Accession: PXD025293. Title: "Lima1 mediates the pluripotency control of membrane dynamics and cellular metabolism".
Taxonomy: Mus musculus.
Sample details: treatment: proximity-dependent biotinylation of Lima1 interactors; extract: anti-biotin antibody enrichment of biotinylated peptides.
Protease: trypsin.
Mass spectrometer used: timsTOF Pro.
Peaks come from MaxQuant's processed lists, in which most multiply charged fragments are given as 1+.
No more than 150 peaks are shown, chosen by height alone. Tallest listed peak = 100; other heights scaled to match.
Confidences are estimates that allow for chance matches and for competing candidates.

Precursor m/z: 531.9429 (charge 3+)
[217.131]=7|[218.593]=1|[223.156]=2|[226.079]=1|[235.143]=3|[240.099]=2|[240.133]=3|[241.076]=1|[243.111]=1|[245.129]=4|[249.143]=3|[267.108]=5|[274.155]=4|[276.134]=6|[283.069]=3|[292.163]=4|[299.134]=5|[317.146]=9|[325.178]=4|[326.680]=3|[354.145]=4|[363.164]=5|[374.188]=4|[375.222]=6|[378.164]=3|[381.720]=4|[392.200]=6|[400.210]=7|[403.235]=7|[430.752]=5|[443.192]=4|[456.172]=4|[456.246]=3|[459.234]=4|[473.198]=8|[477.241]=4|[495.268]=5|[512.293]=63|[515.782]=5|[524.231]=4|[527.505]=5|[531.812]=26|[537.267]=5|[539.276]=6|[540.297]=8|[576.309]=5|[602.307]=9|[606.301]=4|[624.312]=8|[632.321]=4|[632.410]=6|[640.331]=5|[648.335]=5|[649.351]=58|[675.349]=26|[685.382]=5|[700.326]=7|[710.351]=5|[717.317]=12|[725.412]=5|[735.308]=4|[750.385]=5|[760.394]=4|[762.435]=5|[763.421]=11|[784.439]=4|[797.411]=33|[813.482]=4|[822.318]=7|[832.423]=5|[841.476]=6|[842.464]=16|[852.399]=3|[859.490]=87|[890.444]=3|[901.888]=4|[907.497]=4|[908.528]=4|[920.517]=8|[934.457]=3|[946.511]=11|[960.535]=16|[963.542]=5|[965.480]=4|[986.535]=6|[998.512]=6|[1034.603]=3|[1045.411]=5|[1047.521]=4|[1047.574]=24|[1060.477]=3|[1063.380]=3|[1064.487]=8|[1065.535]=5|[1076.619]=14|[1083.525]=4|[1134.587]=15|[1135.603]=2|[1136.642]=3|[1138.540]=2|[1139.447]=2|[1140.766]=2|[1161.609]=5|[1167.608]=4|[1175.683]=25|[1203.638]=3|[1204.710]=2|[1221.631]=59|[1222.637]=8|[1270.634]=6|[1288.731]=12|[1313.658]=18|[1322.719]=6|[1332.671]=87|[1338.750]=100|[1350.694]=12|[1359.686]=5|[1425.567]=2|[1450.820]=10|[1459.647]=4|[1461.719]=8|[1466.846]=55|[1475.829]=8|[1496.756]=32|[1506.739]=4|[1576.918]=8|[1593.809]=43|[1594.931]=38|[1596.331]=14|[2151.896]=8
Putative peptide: PFQSSSTPLHLSHR [99%]
Modified residues: none
Molecular formula: C70H108N22O21
Calculated monoisotopic mass: 1592.8059 Da
Mass error: +0.6 ppm
Cleavages seen: 11 of 13
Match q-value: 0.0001
From protein: WD repeat and HMG-box DNA-binding protein 1 (Wdhd1, P59328)
Species: Mus musculus
Observed mass: 1592.807 Da
Ion assignments: [(1332.671, "y12-NH3"), (859.490, "y7"), (512.293, "y4"), (1221.631, "y11"), (649.351, "y5"), (1593.809, "p"), (797.411, "p(2+)"), (1496.756, "y13"), (675.349, "y12(2+)"), (1047.574, "y9"), (960.535, "y8"), (842.464, "y7-NH3"), (1134.587, "y10"), (717.317, "b7-H2O"), (602.307, "y11-H2O(2+)"), (1222.637, "y11 iso1"), (217.131, "a2"), (276.134, "FQ internal"), (841.476, "y7-H2O"), (762.435, "y6"), (495.268, "y4-NH3"), (515.782, "y9-NH3(2+)"), (363.164, "FQS internal"), (710.351, "b13(2+)"), (381.720, "y6(2+)"), (632.321, "y5-NH3"), (325.178, "y5(2+)"), (245.129, "b2"), (443.192, "b4-NH3"), (1203.638, "y11-H2O")]